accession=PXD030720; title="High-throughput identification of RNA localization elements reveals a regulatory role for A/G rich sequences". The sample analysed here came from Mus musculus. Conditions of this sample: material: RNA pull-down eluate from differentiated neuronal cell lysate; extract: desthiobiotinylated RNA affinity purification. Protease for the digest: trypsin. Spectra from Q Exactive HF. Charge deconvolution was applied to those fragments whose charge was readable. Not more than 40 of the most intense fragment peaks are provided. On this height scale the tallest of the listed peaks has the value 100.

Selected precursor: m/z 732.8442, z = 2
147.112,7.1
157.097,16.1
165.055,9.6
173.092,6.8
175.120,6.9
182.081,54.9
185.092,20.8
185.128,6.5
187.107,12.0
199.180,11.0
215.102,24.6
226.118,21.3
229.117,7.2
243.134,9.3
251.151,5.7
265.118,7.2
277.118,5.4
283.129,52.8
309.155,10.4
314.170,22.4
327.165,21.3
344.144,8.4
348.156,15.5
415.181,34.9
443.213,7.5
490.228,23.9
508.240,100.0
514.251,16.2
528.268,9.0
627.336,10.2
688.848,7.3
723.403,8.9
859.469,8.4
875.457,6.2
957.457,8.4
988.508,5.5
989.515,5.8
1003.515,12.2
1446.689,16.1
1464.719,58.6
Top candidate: VDVEALENSPGATY - 99%
Mods: none | Calculated monoisotopic mass: 1463.6780 Da | Precursor mass error: -2.8 ppm | Matched intensity: 70% | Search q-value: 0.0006 | Protein match: Signal recognition particle subunit SRP72 (Srp72, F8VQC1) | Organism: Mus musculus | Measured neutral mass: 1463.674 Da | Order not shown by the fragments: V1-D2, E7-S9, P10-A12
What each peak is: 508.240 = y5; 182.081 = y1; 283.129 = y2; 415.181 = internal DVEA; 215.102 = b2; 490.228 = y5-H2O; 314.170 = b3; 226.118 = internal PGA; 327.165 = internal PGAT; 185.092 = internal SP; 514.251 = b5; 157.097 = internal SP-CO; 187.107 = a2; 627.336 = b6; 243.134 = internal LE; 344.144 = internal DVE; 957.457 = b9; 443.213 = b4; 229.117 = internal VE; 265.118 = y2-H2O; 173.092 = internal AT; 185.128 = internal AL